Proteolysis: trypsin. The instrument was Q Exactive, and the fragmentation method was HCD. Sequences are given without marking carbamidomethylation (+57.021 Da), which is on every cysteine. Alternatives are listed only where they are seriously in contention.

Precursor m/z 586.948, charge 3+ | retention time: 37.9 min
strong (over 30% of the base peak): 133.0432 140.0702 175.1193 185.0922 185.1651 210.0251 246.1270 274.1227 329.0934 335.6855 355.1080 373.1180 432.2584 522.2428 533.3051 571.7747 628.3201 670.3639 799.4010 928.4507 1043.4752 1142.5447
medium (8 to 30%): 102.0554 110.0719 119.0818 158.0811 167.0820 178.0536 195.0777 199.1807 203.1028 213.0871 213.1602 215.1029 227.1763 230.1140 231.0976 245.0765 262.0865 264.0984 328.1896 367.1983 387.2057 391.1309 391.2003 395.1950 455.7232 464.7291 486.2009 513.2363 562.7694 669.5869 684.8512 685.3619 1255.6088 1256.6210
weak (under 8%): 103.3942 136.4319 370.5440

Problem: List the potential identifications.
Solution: ETCLLVDEEHTSAVR
Assignment confidence: very high

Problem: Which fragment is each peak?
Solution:
| m/z | ion |
|---|---|
| 571.77 | y10²⁺ |
| 1043.48 | y9 |
| 133.04 | Imm-C(cam) |
| 628.32 | y11²⁺ |
| 533.31 | y5 |
| 373.12 | b3-H2O |
| 246.13 | int CL-CO |
| 522.24 | y9²⁺ |
| 670.36 | y6 |
| 1142.54 | y10 |
| 799.40 | y7 |
| 432.26 | y4 |
| 175.12 | y1 |
| 274.12 | int CL |
| 335.69 | y6²⁺ |
| 928.45 | y8 |
| 185.17 | int LV-CO |
| 110.07 | Imm-H |
| 513.24 | y9-H2O²⁺ |
| 199.18 | int LL-CO |
| 486.20 | b4-H2O |
| 203.10 | a2 |
| 455.72 | y8-H2O²⁺ |
| 387.21 | int CLL |
| 213.09 | b2-H2O |
| 245.08 | int DE |
| 102.06 | a1 |
| 464.73 | y8²⁺ |
| 562.77 | y10-H2O²⁺ |
| 391.20 | y7-H2O²⁺ |
| 215.10 | int VD |
| 227.18 | int LL |
| 213.16 | int LV |
| 231.10 | b2 |
| 328.19 | int LVD |
| 391.13 | b3 |
| 262.09 | int TC |